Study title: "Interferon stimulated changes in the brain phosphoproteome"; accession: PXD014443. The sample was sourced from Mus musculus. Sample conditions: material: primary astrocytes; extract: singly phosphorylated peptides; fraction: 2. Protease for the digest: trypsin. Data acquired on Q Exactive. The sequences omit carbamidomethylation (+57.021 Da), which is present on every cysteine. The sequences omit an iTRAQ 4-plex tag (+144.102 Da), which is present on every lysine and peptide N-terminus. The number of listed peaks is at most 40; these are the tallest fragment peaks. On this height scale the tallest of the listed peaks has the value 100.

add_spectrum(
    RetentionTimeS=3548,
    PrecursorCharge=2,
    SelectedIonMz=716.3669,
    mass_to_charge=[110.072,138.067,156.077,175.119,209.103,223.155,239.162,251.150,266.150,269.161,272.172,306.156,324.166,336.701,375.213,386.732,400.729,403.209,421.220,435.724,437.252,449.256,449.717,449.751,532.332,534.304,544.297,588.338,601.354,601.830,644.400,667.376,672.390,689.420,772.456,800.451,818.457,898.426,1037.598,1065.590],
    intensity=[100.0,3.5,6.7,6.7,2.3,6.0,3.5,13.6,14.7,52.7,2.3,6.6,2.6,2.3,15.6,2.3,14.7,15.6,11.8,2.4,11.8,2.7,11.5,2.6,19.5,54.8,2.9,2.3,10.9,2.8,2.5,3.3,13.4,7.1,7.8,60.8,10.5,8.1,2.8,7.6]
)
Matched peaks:
| m/z | ion |
|---|---|
| 269.161 | y2 +HL |
| 437.252 | y4 +PA |
| 534.304 | y5 +P |
| 532.332 | b2 +KD |
| 898.426 | b5 +S(ph)AQ |
| 449.717 | b5++ |
| 251.150 | y2-H2O |
| 601.354 | b3-H3PO4 |
| 672.390 | b4-H3PO4 |
| 800.451 | b5-H3PO4 |
| 400.729 | b5-H3PO4++ |
| 449.256 | b6-H3PO4++ |
| 1065.590 | b8-H3PO4 |
| 601.830 | b9-H3PO4++ |
| 667.376 | parent-H3PO4++ |
| 209.103 | int AH |
| 266.150 | int PPA |
| 306.156 | int PAH |
| 403.209 | int PPAH |
| 110.072 | imm(H) |
Candidate: KDS(ph)AQPPAHL
Certainty: secure
Modifications: phosphorylation on S3
Source protein: Copper chaperone for superoxide dismutase (Ccs, Q9WU84)
Position in protein: 265-274
Organism: Mus musculus
Precursor neutral mass: 1430.719 Da
Stretches of unproven order: K1-D2, S3-Q5, P7-A8, H9-L10